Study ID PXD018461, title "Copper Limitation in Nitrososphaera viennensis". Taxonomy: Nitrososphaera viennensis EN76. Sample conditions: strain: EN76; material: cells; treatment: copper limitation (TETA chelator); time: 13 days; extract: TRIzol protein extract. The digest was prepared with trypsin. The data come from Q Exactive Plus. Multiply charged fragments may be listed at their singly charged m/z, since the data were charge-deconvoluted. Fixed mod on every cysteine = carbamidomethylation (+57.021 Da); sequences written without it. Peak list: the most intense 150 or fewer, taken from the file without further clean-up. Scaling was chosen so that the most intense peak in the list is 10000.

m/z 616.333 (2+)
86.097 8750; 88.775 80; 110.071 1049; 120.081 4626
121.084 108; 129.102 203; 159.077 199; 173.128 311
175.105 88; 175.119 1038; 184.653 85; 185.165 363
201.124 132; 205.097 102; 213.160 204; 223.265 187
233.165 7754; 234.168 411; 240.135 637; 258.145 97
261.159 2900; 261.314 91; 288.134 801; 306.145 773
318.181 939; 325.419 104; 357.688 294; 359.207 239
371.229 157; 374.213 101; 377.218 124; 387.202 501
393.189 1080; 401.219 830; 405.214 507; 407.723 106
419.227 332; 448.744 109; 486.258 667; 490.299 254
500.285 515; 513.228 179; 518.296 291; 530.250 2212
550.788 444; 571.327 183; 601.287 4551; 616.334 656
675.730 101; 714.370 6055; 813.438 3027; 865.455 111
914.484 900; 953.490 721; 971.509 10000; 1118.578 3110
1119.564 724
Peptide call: IFGTVLAHSMR (0.99)
PTMs: none
Molecular formula: C55H90N16O14S
Matched intensity: 96%
Bond coverage: 9 of 10
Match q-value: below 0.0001
Protein's organism: Nitrososphaera viennensis
Measured neutral mass: 1230.651 Da
Peak annotations: imm(L/I) 86.097, imm(H) 110.071, imm(F) 120.081, imm(F) iso1 121.084, internal-GT 159.077, internal-TV-CO 173.128, y1 175.119, internal-VL-CO 185.165, internal-TV 201.124, internal-FG 205.097, internal-VL 213.160, a2 233.165, a2 iso1 234.168, internal-GTV-H2O 240.135, internal-GTV 258.145, b2 261.159, internal-FGT-H2O 288.134, internal-FGT 306.145, b3 318.181, y6++ 357.688, internal-GTVL 371.229, y3 393.189, b4-H2O 401.219, internal-FGTV 405.214, b4 419.227, y8-H2O++ 448.744, y9++ 486.258, a5 490.299, b5-H2O 500.285, y4-NH3 513.228, b5 518.296, y4 530.250, y10-H2O++ 550.788, y5 601.287, parent++ 616.334, y6 714.370, y7 813.438, y8 914.484, y9-H2O 953.490, y9 971.509, y10 1118.578